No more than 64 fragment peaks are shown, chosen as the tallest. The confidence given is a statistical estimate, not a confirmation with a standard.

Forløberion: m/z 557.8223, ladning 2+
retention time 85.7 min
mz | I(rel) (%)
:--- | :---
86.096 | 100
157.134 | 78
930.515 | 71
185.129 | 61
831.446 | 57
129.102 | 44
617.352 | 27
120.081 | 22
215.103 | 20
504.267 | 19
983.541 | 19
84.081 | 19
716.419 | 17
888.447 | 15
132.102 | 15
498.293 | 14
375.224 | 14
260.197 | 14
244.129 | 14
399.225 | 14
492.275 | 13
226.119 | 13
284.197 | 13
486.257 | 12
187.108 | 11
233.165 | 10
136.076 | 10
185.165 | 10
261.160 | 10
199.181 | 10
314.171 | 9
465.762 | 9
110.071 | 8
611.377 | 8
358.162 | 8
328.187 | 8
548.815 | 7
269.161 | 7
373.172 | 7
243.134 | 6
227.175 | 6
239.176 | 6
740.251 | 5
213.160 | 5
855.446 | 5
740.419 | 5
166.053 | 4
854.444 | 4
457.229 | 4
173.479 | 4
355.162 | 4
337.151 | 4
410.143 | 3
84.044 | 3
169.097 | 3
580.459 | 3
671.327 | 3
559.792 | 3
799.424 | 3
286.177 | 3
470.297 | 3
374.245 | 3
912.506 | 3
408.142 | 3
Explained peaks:
132.102: y1+ +L
260.197: y2+ +K
375.224: y3+ +D
504.267: y4+ +E
617.352: y5+ +L
716.419: y6+ +V
831.446: y7+ +D
930.515: y8+ +V
465.762: y8++
185.129: b2+ +AL
284.197: b3+ +V
399.225: b4+ +D
498.293: b5+ +V
611.377: b6+ +L
740.419: b7+ +E
855.446: b8+ +D
983.541: b9+ +K
492.275: b9++
486.257: y4-H2O+
912.506: y8-H2O+
157.134: a2+
470.297: a5+
548.815: precursor-H2O++
185.165: internal LV-CO
187.108: internal VD-CO
213.160: internal LV
215.103: internal VD
243.134: internal LE
244.129: internal DK
314.171: internal VDV
328.187: internal LVD
355.162: internal EDK-H2O
358.162: internal LED
373.172: internal EDK
457.229: internal DVLE
84.044: Imm-E-H2O
84.081: Imm-K-NH3
86.096: Imm-L/I
Call: ALVDVLEDKL
Reliability: 50%
Alternatives: ALVDVIEDKL [50%]
The I/L forms fit the peaks equally well.

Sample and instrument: Source species: Homo sapiens. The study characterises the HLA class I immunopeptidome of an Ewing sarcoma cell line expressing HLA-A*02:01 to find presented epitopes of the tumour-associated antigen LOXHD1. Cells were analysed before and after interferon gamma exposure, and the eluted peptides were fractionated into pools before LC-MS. Sample conditions: run type: fraction series; strain: SK-N-MC expressing HLA-A*02:01; material: cells; health: Ewing sarcoma; treatment: interferon gamma; dose: 100 IU/mL; time: 24 h; extract: HLA class I peptides (bb7.2 immunoprecipitation); fraction: 1. The spectra come from peptides that were not subjected to protease digestion. Instrument: Orbitrap Fusion; fragmentation: HCD.